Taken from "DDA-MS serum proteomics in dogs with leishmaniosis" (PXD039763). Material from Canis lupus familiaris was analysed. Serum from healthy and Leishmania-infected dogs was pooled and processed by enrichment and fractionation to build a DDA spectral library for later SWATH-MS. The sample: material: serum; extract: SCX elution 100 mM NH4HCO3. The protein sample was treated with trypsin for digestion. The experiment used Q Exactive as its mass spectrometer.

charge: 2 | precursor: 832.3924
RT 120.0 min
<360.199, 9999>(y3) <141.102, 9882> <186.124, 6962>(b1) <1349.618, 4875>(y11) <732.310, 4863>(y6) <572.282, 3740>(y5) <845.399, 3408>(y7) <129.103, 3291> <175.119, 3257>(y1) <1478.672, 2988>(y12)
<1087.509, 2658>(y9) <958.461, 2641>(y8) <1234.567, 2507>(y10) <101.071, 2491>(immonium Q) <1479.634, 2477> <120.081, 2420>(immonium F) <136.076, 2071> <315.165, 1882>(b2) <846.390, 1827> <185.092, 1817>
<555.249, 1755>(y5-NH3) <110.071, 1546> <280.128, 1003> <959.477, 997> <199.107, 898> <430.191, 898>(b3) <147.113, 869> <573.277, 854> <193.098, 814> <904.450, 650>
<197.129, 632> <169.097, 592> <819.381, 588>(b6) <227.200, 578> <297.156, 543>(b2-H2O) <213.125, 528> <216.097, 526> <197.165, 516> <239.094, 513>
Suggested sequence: [Carbamidomethyl]-KEDFELLC[Carbamidomethyl]PDGQR (80%) / K[Carbamidomethyl]EDFELLC[Carbamidomethyl]PDGQR (5%)
Too few site-determining ions to place the modification firmly.
Species: Canis lupus